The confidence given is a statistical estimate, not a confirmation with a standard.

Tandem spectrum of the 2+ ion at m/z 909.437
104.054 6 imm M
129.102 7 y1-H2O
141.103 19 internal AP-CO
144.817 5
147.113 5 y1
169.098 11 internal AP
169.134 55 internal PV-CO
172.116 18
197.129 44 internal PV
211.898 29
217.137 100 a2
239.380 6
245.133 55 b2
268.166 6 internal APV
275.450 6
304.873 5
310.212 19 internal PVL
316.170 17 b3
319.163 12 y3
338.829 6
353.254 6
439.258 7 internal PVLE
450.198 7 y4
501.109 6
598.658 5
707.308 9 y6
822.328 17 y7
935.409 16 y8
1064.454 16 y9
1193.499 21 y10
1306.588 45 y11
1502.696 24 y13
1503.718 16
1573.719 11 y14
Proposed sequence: MIAPVLEELDQEMGDK
Confidence in the match: very strong
Lower-ranked matches: none close
Elemental formula: C77H128N18O28S2
Monoisotopic mass: 1816.8587 Da
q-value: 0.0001
Source protein: Thioredoxin (trxA, P14949)
Position in protein: 34-49

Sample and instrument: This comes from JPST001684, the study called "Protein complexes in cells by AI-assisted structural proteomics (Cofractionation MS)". Sample organism: Bacillus subtilis subsp. subtilis str. 168. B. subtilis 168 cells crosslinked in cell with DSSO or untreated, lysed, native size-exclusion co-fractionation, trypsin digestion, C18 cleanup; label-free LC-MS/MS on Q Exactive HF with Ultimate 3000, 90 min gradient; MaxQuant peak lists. Experimental condition: strain: 168. Enzymatic digestion was performed using trypsin.